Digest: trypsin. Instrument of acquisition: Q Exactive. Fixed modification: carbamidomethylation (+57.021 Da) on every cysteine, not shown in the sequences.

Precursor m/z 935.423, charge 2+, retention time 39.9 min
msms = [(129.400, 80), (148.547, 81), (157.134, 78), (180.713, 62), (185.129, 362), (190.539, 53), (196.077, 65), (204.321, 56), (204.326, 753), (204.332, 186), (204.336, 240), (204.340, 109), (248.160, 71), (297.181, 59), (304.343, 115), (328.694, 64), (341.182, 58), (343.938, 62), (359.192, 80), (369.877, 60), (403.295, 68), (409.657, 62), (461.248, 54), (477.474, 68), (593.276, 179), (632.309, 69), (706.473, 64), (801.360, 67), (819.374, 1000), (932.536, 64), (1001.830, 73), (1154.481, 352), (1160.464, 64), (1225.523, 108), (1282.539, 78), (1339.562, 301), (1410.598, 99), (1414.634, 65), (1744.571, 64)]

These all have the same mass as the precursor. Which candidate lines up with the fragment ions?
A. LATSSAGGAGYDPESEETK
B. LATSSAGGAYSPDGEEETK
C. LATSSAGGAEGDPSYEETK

LATSSAGGAGYDPESEETK, labeled A.

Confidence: confident
Fragment ions: [(157.134, "a2"), (185.129, "b2"), (248.160, "y2"), (359.192, "y3-18"), (593.276, "y5"), (801.360, "y7-18"), (819.374, "y7"), (1154.481, "y10"), (1225.523, "y11"), (1282.539, "y12"), (1339.562, "y13"), (1410.598, "y14")]